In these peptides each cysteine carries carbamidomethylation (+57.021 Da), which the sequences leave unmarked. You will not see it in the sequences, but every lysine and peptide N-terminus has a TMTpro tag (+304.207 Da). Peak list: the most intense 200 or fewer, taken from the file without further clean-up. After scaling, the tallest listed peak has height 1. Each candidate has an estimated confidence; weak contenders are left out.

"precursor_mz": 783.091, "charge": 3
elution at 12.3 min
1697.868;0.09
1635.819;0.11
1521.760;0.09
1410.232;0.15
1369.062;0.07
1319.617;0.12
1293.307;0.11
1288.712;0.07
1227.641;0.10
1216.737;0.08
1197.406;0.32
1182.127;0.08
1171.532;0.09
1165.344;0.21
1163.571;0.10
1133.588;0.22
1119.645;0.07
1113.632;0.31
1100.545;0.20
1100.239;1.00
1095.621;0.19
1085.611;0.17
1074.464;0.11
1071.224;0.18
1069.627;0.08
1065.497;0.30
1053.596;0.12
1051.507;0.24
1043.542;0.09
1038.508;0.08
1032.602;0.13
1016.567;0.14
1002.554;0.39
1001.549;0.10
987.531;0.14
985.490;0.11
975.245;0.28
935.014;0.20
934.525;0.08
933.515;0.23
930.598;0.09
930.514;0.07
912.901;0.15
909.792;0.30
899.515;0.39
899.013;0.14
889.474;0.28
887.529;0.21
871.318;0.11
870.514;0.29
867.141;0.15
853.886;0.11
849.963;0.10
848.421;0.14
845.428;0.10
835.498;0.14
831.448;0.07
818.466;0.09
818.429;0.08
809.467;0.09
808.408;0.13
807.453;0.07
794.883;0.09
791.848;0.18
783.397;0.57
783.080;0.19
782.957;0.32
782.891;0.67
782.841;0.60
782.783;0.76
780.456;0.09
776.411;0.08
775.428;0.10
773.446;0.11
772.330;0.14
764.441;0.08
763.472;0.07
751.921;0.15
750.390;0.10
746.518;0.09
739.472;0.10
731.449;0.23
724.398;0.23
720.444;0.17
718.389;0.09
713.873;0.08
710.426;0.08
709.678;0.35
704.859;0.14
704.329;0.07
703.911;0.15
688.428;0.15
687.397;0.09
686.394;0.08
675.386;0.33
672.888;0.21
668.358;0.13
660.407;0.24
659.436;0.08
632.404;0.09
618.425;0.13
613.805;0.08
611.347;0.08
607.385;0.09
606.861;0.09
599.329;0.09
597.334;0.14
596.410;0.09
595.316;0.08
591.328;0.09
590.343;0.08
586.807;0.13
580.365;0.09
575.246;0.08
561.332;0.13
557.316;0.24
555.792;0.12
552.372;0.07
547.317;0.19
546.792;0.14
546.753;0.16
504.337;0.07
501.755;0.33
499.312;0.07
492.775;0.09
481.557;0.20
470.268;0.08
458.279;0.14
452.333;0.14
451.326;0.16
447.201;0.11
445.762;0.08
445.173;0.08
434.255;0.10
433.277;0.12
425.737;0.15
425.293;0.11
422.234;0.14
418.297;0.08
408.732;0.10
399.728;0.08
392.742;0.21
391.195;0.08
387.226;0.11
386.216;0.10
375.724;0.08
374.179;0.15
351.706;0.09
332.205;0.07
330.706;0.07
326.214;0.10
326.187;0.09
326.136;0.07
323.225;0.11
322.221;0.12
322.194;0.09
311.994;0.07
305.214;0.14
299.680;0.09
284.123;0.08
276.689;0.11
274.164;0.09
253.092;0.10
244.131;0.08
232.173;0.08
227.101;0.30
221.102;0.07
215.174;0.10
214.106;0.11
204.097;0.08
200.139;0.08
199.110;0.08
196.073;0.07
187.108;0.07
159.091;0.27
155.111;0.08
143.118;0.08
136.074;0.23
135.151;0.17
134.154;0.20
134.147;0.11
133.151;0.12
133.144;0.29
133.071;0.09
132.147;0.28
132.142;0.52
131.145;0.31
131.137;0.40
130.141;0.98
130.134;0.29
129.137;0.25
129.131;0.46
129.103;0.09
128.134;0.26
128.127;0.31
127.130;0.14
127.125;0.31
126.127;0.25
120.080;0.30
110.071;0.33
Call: QNIDNLMTPEGVGLTTALR (confidence 99%)
Monoisotopic mass: 2346.2538 Da
Matched intensity: 28%
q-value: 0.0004
Protein match: Protein virilizer homolog (VIRMA, Q69YN4)
Protein positions: 917-935
Fragment matches:
130.141 reporter ion
132.142 reporter ion
129.131 reporter ion
131.137 reporter ion
1002.554 b6
128.127 reporter ion
131.145 reporter ion
127.125 reporter ion
1113.632 y11
130.134 reporter ion
870.514 y9-NH3
133.144 reporter ion
889.474 b5
132.147 reporter ion
128.134 reporter ion
129.137 reporter ion
126.127 reporter ion
660.407 b3
557.316 y11²⁺
731.449 y7
1133.588 b7
887.529 y9
134.154 reporter ion
547.317 b2
1095.621 y11-H2O
135.151 reporter ion
305.214 whole tag
1016.567 y10
127.130 reporter ion
561.332 y5
433.277 b1
133.151 reporter ion
134.147 reporter ion
775.428 b4
599.329 y12-NH3²⁺
632.404 a3

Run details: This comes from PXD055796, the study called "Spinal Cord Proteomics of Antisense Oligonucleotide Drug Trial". The sample is from Homo sapiens. Recorded for this sample: run type: fraction series; material: spinal cord tissue; extract: high-pH reversed-phase peptide fraction; fraction: 86. Proteolysis: trypsin. The mass spectrometer used was Orbitrap Astral, with HCD as the fragmentation method.